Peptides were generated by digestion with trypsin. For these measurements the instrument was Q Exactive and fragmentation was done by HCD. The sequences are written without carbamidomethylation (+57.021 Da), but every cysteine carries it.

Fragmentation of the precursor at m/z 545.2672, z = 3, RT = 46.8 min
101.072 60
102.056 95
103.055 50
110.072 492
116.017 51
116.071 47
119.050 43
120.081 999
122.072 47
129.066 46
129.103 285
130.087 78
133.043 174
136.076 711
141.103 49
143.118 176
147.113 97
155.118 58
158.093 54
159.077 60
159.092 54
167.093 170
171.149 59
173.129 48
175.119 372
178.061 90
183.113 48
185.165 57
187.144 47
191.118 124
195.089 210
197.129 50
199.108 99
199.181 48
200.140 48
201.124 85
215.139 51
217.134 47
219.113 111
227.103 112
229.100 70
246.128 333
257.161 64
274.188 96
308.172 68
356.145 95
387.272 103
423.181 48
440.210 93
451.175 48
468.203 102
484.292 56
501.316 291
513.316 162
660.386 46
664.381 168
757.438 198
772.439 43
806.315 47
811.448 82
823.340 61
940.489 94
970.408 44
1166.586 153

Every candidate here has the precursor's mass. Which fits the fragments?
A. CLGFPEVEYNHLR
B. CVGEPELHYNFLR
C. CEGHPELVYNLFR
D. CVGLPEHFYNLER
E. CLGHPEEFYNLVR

The answer is CLGHPEEFYNLVR, option E. How many b and y ions match? 1 for A, 1 for B, 3 for C, 1 for D and 11 for E.

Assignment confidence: confident, 99%
Ions assigned: 120.081 -> F immonium, 136.076 -> Y immonium, 110.072 -> H immonium, 175.119 -> y1, 246.128 -> a2, 501.316 -> y4, 195.089 -> internal-GH, 133.043 -> a1, 167.093 -> internal-GH-CO, 664.381 -> y5, 1166.586 -> y9, 227.103 -> internal-PE, 387.272 -> y3, 468.203 -> b4, 199.108 -> internal-PE-CO, 274.188 -> y2, 356.145 -> internal-PEE, 102.056 -> E immonium, 940.489 -> y7, 440.210 -> a4, 811.448 -> y6, 308.172 -> internal-LGH, 257.161 -> y2-NH3, 823.340 -> b7, 484.292 -> y4-NH3, 158.093 -> y1-NH3, 970.408 -> b8